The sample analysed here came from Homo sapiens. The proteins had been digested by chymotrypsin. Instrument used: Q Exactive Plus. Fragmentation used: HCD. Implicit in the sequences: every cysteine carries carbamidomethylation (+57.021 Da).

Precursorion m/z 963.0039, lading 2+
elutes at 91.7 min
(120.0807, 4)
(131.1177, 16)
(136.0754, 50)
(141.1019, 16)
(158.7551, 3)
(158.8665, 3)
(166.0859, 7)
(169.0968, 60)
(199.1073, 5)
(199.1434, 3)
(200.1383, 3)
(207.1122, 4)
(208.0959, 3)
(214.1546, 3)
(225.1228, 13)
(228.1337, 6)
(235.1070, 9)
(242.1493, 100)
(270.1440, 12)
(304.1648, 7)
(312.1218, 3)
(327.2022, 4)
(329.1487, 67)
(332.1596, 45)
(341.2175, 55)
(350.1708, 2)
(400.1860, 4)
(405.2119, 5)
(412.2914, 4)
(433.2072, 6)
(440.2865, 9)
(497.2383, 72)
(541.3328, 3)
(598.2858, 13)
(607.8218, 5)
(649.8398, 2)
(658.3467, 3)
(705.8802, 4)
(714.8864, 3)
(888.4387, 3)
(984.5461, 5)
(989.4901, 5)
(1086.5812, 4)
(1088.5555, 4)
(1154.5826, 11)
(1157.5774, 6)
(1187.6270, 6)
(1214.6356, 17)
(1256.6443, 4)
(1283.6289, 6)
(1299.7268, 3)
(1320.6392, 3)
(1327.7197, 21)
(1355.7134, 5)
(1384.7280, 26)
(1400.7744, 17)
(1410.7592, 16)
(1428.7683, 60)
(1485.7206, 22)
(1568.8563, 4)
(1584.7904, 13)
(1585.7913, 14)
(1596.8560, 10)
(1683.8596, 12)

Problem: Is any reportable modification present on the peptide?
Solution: Modifications to report: none.

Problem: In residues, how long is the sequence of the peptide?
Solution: Number of residues: 17.

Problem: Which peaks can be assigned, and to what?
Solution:
- y1, 166.09
- y2, 329.15
- y3, 400.19
- y4, 497.24
- y5, 598.29
- y10, 1154.58
- y11, 1283.63
- y13, 1485.72
- y14, 1584.79
- y15, 1683.86
- b2, 242.15
- b3, 341.22
- b4, 440.29
- b5, 541.33
- b9, 984.55
- b11, 1214.64
- b11^2, 607.82
- b12, 1327.72
- b13, 1428.77
- b13^2, 714.89
- b15, 1596.86
- b2-NH3, 225.12
- b13-H2O, 1410.76
- b13-H2O^2, 705.88
- a2, 214.15
- a4, 412.29
- a12, 1299.73
- a13, 1400.77
- a15, 1568.86
- int PA-CO, 141.10
- int PA, 169.10
- int TP, 199.11
- int VV, 199.14
- int QV-CO, 200.14
- int AY-CO, 207.11
- int QV, 228.13
- int AY, 235.11
- int TPA, 270.14
- int QVV, 327.20
- int PAY, 332.16
- int TPAY, 433.21
- imm F, 120.08
- imm Y, 136.08
- y14 M+1, 1585.79

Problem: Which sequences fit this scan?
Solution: IQVVTTEGRTELTPAYF (0.99)

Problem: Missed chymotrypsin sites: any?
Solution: 2 in total, after L12 and Y16.

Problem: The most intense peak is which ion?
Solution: The signal at m/z 242.1493 corresponds to b2, namely the first 2 residues (IQ), charge 1+.

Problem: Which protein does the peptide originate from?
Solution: Dihydropteridine reductase (QDPR, P09417), residues 228 to 244.